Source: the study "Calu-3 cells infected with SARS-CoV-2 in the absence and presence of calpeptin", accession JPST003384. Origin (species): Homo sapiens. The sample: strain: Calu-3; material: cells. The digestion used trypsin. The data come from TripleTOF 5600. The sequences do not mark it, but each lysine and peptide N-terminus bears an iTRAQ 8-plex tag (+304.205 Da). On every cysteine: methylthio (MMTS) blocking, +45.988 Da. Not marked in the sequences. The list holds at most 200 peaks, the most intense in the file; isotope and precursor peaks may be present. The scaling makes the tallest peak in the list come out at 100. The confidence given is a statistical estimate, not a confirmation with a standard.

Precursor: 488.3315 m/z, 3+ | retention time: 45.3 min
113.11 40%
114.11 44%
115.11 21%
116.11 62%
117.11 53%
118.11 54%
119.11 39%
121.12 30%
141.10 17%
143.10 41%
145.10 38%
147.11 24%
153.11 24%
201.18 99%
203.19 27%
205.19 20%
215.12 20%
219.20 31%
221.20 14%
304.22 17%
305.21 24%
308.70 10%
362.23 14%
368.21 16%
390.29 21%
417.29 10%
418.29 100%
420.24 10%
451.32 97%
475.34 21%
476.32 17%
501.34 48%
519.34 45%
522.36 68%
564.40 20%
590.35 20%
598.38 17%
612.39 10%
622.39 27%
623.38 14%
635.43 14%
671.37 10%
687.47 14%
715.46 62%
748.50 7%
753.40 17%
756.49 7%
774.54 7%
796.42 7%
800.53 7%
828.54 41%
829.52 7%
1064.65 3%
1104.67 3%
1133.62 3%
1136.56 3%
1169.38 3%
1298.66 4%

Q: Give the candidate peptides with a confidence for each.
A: LTPVLLAK (near certain)

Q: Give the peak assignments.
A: 451.32 y(1), 522.36 y(2), 635.43 y(3), 418.29 b(1), 519.34 b(2), 715.46 b(4), 828.54 b(5), 598.38 b(3)-H2O, 687.47 a(4), 113.11 reporter, 114.11 reporter, 115.11 reporter, 116.11 reporter, 117.11 reporter, 118.11 reporter, 119.11 reporter, 121.12 reporter

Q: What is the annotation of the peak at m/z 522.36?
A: The peak at m/z 522.36 is y(2): the last 2 residues (AK), charge 1+.

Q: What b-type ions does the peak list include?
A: b1, b2, b4 and b5.

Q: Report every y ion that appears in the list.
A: y1, y2 and y3.